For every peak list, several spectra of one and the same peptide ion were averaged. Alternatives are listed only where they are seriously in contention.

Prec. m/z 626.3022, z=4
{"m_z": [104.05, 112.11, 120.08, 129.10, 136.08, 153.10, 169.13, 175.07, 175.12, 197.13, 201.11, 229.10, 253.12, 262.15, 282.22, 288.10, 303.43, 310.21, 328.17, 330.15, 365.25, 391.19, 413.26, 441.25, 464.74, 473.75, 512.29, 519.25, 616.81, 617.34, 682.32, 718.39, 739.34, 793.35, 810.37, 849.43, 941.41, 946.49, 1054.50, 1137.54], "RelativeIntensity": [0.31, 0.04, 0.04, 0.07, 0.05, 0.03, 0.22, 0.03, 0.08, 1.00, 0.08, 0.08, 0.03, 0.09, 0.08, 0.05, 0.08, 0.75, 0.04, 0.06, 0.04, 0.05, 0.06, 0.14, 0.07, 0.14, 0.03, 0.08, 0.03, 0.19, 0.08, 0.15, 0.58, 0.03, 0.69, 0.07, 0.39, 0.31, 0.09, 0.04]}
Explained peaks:
y1: 175.12
y2: 262.15
y4: 519.25
y5: 682.32
y6: 739.34
y7: 810.37
y8: 941.41
y9: 1054.50
y7-NH3: 793.35
imm(M): 104.05
imm(F): 120.08
imm(Y): 136.08
Best candidate: GWFLN[Deamidated]EPNYRLGLMAGYQESR (toss-up); else GWFLNEPN[Deamidated]YRLGLMAGYQESR (long shot)

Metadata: The biological material was derived from Escherichia coli. MS/MS fragmentation: HCD.